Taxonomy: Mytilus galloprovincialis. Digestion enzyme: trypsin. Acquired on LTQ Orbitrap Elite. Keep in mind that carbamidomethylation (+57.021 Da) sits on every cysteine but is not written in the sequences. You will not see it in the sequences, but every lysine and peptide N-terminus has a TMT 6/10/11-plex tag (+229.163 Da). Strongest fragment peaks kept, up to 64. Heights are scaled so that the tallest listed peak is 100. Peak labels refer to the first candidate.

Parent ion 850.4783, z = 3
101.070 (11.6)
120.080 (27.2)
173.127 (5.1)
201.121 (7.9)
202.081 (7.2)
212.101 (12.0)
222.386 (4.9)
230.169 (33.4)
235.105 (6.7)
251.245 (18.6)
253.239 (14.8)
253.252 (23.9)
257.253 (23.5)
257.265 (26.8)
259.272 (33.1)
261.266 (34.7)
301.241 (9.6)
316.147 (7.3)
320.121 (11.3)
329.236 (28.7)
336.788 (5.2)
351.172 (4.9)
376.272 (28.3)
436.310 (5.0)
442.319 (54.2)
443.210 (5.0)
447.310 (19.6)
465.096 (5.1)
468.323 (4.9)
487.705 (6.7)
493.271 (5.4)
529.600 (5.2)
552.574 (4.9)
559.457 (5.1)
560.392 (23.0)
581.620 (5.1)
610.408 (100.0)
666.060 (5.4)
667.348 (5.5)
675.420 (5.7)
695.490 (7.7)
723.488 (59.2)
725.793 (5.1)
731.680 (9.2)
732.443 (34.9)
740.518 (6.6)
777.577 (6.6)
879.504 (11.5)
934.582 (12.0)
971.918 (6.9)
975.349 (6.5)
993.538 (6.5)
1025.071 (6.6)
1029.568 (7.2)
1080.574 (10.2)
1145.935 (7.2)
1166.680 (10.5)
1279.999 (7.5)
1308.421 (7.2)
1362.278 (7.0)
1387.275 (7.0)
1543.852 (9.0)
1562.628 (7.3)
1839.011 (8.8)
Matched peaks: y1 at 376.27; y2 at 447.31; y3 at 560.39; y4 at 675.42; y5 at 732.44; y6 at 879.50; y7 at 993.54; y8 at 1080.57; b1 at 329.24; b2 at 442.32; b4 at 610.41; b5 at 723.49; b9 at 1166.68; b7-H2O at 934.58; a1 at 301.24; a5 at 695.49; int. TV-CO at 173.13; int. TV at 201.12; int. SN at 202.08; int. TVD at 316.15; int. DFG at 320.12; Q immonium at 101.07; F immonium at 120.08; cleaved tag at 230.17
Sequences that fit:
#1 VLPALQTVDFGVSNFGDLAK | 99%
PTMs: only the fixed ones; Formula: C112[13C]8H191N25[15N]2O33; Precursor mass error: -6.9 ppm; Bonds covered: 13 of 19; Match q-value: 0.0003; Protein: Tetraspanin (MGAL_10B029975, A0A8B6DKB2); Location: 31-50; Protein's organism: Mytilus galloprovincialis; Neutral mass: 2548.413 Da; Stretches of unproven order: P3-A4, Q6-D9, F10-V12